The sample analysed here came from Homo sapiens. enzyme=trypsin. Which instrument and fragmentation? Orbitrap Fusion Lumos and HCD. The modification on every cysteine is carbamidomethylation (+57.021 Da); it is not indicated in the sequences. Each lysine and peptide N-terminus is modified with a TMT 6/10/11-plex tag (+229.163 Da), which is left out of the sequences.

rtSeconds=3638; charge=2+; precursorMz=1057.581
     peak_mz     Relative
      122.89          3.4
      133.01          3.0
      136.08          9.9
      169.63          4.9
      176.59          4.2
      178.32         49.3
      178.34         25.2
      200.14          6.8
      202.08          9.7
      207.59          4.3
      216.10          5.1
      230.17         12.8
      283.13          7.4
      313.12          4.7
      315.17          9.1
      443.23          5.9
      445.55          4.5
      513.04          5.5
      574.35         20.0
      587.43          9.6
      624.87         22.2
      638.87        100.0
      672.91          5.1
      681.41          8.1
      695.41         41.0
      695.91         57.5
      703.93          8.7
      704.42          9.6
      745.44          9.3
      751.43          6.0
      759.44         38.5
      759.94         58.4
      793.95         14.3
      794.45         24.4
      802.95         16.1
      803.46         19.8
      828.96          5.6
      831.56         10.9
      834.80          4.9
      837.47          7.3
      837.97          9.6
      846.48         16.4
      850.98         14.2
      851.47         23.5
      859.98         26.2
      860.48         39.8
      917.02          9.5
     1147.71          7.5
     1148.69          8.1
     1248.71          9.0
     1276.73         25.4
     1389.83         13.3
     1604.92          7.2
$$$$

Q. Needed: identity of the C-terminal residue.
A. Threonine, T.

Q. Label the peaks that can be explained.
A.
y(2): 283.13
b(1): 587.43
b(3): 831.56
b(6): 1147.71
b(7): 1276.73
b(7)++: 638.87
b(8): 1389.83
b(8)++: 695.41
b(9)++: 759.44
b(10): 1604.92
b(10)++: 802.95
b(11)++: 859.98
b(10)-H2O++: 793.95
b(10)-NH3++: 794.45
b(11)-H2O++: 850.98
b(11)-NH3++: 851.47
internal-SN: 202.08
internal-TN: 216.10
internal-SNI: 315.17
internal-IQSN: 443.23
immonium Y: 136.08
cleaved tag: 230.17
b(8)++ isotope: 695.91
b(9)++ isotope: 759.94
b(10)++ isotope: 803.46
b(11)++ isotope: 860.48

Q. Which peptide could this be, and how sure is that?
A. KLMTTNEIQSNIYT
How sure: 99%

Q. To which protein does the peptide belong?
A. Proteasome assembly chaperone 1 (PSMG1, O95456), residues 275 to 288.

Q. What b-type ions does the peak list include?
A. b1, b3, b6, b7, b8, b9, b10 and b11.

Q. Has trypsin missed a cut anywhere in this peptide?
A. The enzyme failed to cut after K1, giving a count of 1.